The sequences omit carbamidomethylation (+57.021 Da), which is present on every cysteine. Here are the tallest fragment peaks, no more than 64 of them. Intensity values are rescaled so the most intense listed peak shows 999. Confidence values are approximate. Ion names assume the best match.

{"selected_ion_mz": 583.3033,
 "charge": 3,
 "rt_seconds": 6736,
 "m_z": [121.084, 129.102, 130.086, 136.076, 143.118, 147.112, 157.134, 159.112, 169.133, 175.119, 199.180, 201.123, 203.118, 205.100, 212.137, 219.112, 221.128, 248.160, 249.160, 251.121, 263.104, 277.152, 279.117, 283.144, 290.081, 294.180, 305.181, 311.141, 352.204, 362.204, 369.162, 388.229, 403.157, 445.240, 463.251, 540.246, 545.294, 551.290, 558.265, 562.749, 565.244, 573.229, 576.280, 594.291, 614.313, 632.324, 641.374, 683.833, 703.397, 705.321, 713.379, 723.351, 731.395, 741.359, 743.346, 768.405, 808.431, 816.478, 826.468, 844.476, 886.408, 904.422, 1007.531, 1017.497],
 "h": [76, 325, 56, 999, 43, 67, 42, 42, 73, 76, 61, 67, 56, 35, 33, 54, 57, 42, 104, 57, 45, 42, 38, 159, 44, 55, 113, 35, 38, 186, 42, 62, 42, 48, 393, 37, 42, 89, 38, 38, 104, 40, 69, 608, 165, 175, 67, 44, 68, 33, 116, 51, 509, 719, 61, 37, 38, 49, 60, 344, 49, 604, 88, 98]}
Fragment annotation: 129.102 -> y1-H2O, 130.086 -> y1-NH3, 136.076 -> imm(Y), 147.112 -> y1, 201.123 -> internal LS, 212.137 -> b2-H2O, 248.160 -> y2, 249.160 -> internal LY-CO, 251.121 -> internal FM-CO, 277.152 -> internal LY, 279.117 -> internal FM, 283.144 -> internal YF-CO, 305.181 -> y3, 311.141 -> internal YF, 362.204 -> y4, 445.240 -> y5-H2O, 463.251 -> y5, 545.294 -> b5, 576.280 -> y6-H2O, 594.291 -> y6, 614.313 -> b6-H2O, 632.324 -> b6, 703.397 -> a7, 713.379 -> b7-H2O, 723.351 -> y7-H2O, 731.395 -> b7, 741.359 -> y7, 816.478 -> a8, 826.468 -> b8-H2O, 844.476 -> b8, 886.408 -> y8-H2O, 904.422 -> y8, 1007.531 -> b9, 1017.497 -> y9
Proposed peptide: KTDLSSVLYFMTGGTK
Reliability: high, 99%
Mods: none
Theoretical neutral mass: 1746.8862 Da
Explained intensity: 81%
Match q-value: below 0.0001
Protein: Acyl-CoA ligase (BATR1942_20805, A0ABM5M4F2)
Taxon: Bacillus atrophaeus
Measured neutral mass: 1746.888 Da
Residues the ladder does not order: K1-S5

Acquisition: This one is from Bacillus atrophaeus ATCC 9372. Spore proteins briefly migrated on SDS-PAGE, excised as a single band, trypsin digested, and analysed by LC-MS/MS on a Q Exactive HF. Sample details: strain: ATCC 9372; material: spores; extract: SDS-PAGE single band, trypsin digest. Digestion of the proteins employed trypsin. Instrument: Q Exactive HF.